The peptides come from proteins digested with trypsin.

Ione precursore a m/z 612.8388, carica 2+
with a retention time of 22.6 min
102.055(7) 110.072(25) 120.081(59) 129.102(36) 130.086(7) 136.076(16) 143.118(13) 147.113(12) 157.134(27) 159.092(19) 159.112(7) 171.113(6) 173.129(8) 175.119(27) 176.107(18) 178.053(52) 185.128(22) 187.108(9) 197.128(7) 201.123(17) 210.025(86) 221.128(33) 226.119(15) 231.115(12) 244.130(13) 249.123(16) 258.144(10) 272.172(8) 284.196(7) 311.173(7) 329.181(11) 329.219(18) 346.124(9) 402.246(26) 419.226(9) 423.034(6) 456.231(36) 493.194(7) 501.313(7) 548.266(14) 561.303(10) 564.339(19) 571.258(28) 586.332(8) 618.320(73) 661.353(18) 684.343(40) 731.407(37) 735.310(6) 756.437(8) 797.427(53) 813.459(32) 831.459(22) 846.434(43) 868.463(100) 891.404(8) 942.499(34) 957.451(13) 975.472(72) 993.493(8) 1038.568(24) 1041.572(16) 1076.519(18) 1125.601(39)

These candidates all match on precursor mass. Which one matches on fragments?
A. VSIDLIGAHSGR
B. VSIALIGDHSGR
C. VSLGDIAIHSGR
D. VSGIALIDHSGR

Answer: D
b and y ion matches: 5 for A, 6 for B, 6 for C and 10 for D.

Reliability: 99%
Ions assigned:
y1	175.119
y4	456.231
y5	571.258
y6	684.343
y7	797.427
y8	868.463
y10	1038.568
y11	1125.601
b2	187.108
b3	244.130
b3-H2O	226.119
a2	159.112
int SGI	258.144
int SGIA	329.181
imm H	110.072